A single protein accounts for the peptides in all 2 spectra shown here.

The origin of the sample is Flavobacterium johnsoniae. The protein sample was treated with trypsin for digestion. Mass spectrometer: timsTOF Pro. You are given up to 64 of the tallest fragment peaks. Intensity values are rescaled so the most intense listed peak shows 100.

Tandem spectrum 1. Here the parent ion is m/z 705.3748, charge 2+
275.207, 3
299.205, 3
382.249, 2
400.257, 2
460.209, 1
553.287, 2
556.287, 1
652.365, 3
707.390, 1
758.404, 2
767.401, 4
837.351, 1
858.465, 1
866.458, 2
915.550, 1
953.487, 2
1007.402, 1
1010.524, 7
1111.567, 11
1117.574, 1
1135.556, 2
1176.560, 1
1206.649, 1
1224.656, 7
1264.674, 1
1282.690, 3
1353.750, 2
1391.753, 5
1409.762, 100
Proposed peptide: GKITGSVDVYDKK
How sure: probable, 90%
What each peak is: 275.207 y2, 299.205 b3, 382.249 b4-18, 400.257 b4, 553.287 y4, 556.287 y10(2+), 652.365 y5, 758.404 b8, 767.401 y6, 866.458 y7, 953.487 y8, 1010.524 y9, 1111.567 y10, 1117.574 b11-18, 1135.556 b11, 1206.649 y11-18, 1224.656 y11, 1409.762 precursor

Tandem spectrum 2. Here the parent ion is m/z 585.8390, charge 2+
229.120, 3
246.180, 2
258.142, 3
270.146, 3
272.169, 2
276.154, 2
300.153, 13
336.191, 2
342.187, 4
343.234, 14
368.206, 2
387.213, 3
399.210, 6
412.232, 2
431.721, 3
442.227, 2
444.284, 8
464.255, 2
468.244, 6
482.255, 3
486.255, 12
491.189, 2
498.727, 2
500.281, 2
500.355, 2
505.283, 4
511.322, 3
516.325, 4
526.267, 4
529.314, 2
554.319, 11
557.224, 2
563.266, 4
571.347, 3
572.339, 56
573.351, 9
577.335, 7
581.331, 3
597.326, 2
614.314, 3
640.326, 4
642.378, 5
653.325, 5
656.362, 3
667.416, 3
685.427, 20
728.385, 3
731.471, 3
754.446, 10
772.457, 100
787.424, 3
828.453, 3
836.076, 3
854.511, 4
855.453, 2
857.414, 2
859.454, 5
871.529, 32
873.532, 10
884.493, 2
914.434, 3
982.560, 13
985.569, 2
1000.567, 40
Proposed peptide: GIEVSLGATPVK
How sure: confident, 99%
What each peak is: 229.120 internal-EV, 246.180 y2, 270.146 internal-ATP, 300.153 b3, 343.234 y3, 444.284 y4, 468.244 b5-18, 486.255 b5, 554.319 y6-18, 572.339 y6, 577.335 precursor-17(2+), 581.331 b6-18, 656.362 b7, 667.416 y7-18, 685.427 y7, 754.446 y8-18, 772.457 y8, 828.453 b9, 854.511 y9-17, 871.529 y9, 982.560 y10-18, 1000.567 y10

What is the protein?
SusC-like TonB-dependent receptor (Fjoh_3127, A5FF77).

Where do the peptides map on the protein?
GKITGSVDVYDKK (700-712), GIEVSLGATPVK (743-754).

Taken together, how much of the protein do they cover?
25 out of 1003 residues (2%).